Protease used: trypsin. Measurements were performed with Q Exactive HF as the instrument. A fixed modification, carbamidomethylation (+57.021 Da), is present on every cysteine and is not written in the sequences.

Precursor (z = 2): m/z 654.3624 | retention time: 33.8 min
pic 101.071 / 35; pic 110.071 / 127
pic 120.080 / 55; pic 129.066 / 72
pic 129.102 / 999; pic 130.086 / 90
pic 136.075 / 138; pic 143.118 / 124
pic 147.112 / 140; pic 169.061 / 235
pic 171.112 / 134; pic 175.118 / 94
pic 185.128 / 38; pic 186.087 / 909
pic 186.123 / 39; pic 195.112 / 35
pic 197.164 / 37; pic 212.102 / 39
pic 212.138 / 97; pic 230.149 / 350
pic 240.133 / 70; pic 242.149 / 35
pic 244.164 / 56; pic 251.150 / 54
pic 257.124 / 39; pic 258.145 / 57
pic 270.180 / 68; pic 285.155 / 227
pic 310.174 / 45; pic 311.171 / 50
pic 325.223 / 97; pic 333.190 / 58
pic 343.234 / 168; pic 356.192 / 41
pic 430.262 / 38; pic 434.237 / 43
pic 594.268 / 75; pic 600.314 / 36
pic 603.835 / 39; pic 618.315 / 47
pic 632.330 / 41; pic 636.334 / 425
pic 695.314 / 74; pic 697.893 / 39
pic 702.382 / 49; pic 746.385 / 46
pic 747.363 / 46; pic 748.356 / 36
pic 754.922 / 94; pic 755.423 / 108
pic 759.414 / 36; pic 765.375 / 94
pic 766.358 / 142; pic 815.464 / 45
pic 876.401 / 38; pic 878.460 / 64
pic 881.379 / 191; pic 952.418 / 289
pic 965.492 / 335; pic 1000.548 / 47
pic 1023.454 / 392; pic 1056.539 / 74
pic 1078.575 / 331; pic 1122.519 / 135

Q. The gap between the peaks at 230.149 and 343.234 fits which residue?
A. For a gap of 113.085, the match is leucine or isoleucine (L/I), with residue mass 113.084.

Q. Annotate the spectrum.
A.
y1 +K 147.112
y2 +Y 310.174
y6 636.334
y7 +E 765.375
y8 +L 878.460
y9 +S 965.492
y10 +I 1078.575
y11++ +K 603.835
b2 +TK 230.149
b3 +I 343.234
b4 +S 430.262
y1-H2O 129.102
y1-NH3 130.086
y7-H2O 747.363
y7-NH3 748.356
b2-H2O 212.138
b3-H2O 325.223
Imm-Y 136.075

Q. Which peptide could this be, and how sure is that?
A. TKISLEPGTAYK
Certainty: 99%
Probably mixed in: GQVAADATCTWK, 2+, precursor 654.31. Ions: b2 186.087, b3 285.155, y2 333.190, b4 356.192, y3 434.237, y4 594.268, y5 695.314, y6 766.358, y7 881.379, y8 952.418, y9 1023.454, y10 1122.519